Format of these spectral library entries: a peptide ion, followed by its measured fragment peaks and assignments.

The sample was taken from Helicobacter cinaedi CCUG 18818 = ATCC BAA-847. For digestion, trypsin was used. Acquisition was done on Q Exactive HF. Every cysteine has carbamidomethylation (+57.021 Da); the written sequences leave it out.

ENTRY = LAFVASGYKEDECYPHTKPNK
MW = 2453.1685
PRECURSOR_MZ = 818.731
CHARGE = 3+
{120.0810, 93} (imm(F));
{129.1026, 65} (y1-H2O);
{136.0624, 16};
{136.0756, 100} (imm(Y));
{147.1126, 29} (y1);
{157.1336, 33} (a2);
{185.1286, 60} (b2);
{201.0878, 18};
{212.1039, 18} (int PN);
{219.1493, 34} (int FV-CO);
{244.1659, 42};
{247.1449, 19} (int FV);
{275.2096, 27};
{287.1754, 26};
{293.1130, 20};
{318.1834, 19} (int AFV);
{332.1968, 68} (b3);
{358.2085, 78} (y3);
{390.2375, 17};
{408.1424, 25};
{411.2378, 17} (y7 2+);
{486.3039, 22} (y4);
{587.3586, 16} (y5);
{604.3707, 18};
{690.3723, 44};
{719.3682, 28};
{789.4473, 27};
{810.4035, 25};
{821.4656, 69} (y7);
{933.4336, 29} (y15 2+);
{959.5599, 76};
{976.9436, 35} (y16 2+);
{1012.4560, 57} (y17 2+);
{1030.5978, 44};
{1039.9615, 19};
{1048.4720, 17};
{1061.9924, 27} (y18 2+);
{1135.5388, 18} (y19 2+);
{1145.6161, 72};
{1274.6464, 44}
$$$$
Confidence in the match: confident, 99%

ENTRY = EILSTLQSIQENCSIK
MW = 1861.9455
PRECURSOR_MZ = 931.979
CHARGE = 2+
{129.1023, 12} (y1-H2O);
{147.1131, 15} (y1);
{197.1277, 16};
{201.1234, 13} (int LS);
{215.1389, 92} (a2);
{225.1228, 12} (b2-H2O);
{242.1496, 12} (int LQ);
{243.1338, 81} (b2);
{266.1497, 13};
{284.1600, 33};
{304.0259, 19};
{338.2066, 28} (b3-H2O);
{347.2282, 13} (y3);
{356.2177, 28} (b3);
{395.1930, 9};
{397.2467, 11};
{407.2320, 11};
{413.2031, 13};
{425.2382, 18} (b4-H2O);
{499.2834, 10};
{507.2602, 20} (y4);
{508.2769, 29};
{526.2869, 25} (b5-H2O);
{568.1241, 24};
{621.2954, 39} (y5);
{639.3708, 10} (b6-H2O);
{732.3109, 9};
{750.3418, 37} (y6);
{860.4055, 12};
{861.3757, 30} (y7-NH3);
{878.4035, 59} (y7);
{991.4841, 43} (y8);
{1061.4974, 9} (y9-NH3);
{1078.5197, 100} (y9);
{1188.5679, 15} (y10-H2O);
{1189.5546, 48} (y10-NH3);
{1206.5809, 49} (y10);
{1319.6598, 32} (y11);
{1420.7109, 21} (y12);
{1507.7434, 27} (y13)
$$$$
Confidence in the match: confident, 99%

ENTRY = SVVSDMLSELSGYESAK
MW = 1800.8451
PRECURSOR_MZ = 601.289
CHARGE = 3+
{102.0550, 9} (imm(E));
{104.0538, 10} (imm(M));
{104.2501, 6};
{108.1520, 6};
{114.0917, 8};
{136.0754, 16} (imm(Y));
{143.2197, 8};
{146.8908, 8};
{147.1127, 13} (y1);
{157.8278, 7};
{159.1129, 100} (a2);
{166.1255, 8};
{179.4443, 10};
{187.1073, 47} (b2);
{199.0711, 8} (int SE-H2O);
{201.1236, 15} (y2-NH3);
{210.1785, 9};
{217.0820, 16} (int SE);
{218.1498, 10} (y2);
{243.1349, 10} (int EL);
{244.9436, 10};
{257.0575, 9};
{279.6981, 9};
{286.1746, 13} (b3);
{302.1348, 12} (int VSD);
{304.0042, 46};
{305.1804, 28} (y3);
{322.5624, 9};
{330.1653, 10} (int LSE);
{342.2005, 15};
{350.2894, 10};
{380.3869, 9};
{434.2227, 11} (y4);
{470.2223, 15} (b5-H2O);
{498.0173, 11};
{654.3074, 43} (y6);
{741.3391, 85} (y7);
{854.4215, 25} (y8);
{1070.5001, 27} (y10)
$$$$
Confidence in the match: confident, 99%

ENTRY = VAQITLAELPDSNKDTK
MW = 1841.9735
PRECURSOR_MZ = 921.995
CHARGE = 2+
{101.0714, 22} (imm(Q));
{129.1023, 8} (y1-H2O);
{143.1181, 7} (a2);
{152.0568, 7};
{171.1123, 15} (b2);
{200.1026, 15} (int AQ);
{213.8643, 7};
{214.1549, 7} (int QI-CO);
{242.1503, 7} (int QI);
{248.1605, 13} (y2);
{296.1978, 7};
{299.1710, 70} (b3);
{304.0331, 8};
{313.1875, 7} (int AQI);
{325.1875, 8};
{367.2342, 10};
{396.2257, 8};
{412.2575, 8} (b4);
{491.2845, 7} (y4);
{495.2944, 15} (b5-H2O);
{510.2928, 8};
{513.3025, 10} (b5);
{542.2537, 13} (int PDSNK);
{605.3232, 7} (y5);
{608.3758, 10} (b6-H2O);
{639.2714, 7};
{657.2839, 13} (int PDSNKD);
{692.3575, 29} (y6);
{826.4725, 7} (b8);
{886.4235, 11} (y8-H2O);
{887.4112, 8} (y8-NH3);
{904.4365, 100} (y8);
{1017.5222, 32} (y9);
{1128.5651, 11} (y10-H2O);
{1146.5686, 28} (y10);
{1217.6011, 59} (y11);
{1330.6882, 23} (y12);
{1331.6716, 9};
{1431.7318, 42} (y13);
{1544.8041, 10} (y14)
$$$$
Confidence in the match: confident, 99%

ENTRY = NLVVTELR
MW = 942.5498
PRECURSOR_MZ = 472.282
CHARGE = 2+
{110.0717, 31};
{120.0809, 33};
{129.1024, 74};
{130.0863, 26};
{136.0757, 43};
{143.1178, 20};
{147.1129, 38};
{155.1177, 17};
{169.1333, 21};
{171.1128, 15};
{173.1288, 16};
{175.1192, 43} (y1);
{183.1129, 26};
{183.1498, 17};
{200.1393, 100} (a2);
{201.1231, 47};
{226.1187, 12};
{228.1340, 39} (b2);
{229.1188, 33};
{244.1659, 16};
{261.1561, 13};
{262.1386, 17};
{267.1170, 20};
{273.1343, 16};
{288.2030, 42} (y2);
{327.2028, 16} (b3);
{343.2348, 15};
{344.1280, 15};
{454.2733, 12};
{455.2631, 19};
{490.2329, 71};
{518.2943, 31} (y4);
{579.3034, 13};
{590.2646, 20};
{603.3150, 15};
{617.3621, 84} (y5);
{642.3798, 14};
{703.3636, 12};
{716.4294, 100} (y6);
{839.4909, 17}
$$$$
Confidence in the match: confident, 99%